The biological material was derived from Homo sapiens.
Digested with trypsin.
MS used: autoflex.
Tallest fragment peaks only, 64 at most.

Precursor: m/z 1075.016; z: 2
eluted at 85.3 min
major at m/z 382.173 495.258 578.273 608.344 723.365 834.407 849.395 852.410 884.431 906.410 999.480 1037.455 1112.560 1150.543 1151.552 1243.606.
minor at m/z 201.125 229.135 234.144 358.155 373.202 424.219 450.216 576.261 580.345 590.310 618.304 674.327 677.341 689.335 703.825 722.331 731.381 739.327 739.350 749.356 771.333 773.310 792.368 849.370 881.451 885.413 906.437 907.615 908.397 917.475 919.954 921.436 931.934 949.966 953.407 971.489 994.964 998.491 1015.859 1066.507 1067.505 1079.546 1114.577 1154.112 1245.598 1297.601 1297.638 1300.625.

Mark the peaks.
y2 at 234.144, y4 at 450.216, y5 at 578.273, y6 at 677.341, y7 at 792.368, y8 at 849.395, y9 at 906.410, y10 at 1037.455, y11 at 1150.543, y12 at 1297.601, y14^2 at 771.333, y16^2 at 884.431, b3 at 382.173, b4 at 495.258, b5 at 608.344, b6 at 723.365, b7 at 852.410, b8 at 999.480, b9 at 1112.560, b10 at 1243.606, b11 at 1300.625, b7-H2O at 834.407, a5 at 580.345, a8 at 971.489, prec-NH3^2 at 1066.507, internal-YFI at 424.219, y11 iso1 at 1151.552

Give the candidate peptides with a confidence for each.
AYFILDEFLMGGDVQDTSK
Match probability: 99%

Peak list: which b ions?
b3, b4, b5, b6, b7, b8, b9, b10 and b11.

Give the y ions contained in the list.
y2, y4, y5, y6, y7, y8, y9, y10, y11, y12, y14 and y16.

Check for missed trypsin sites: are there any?
No, none.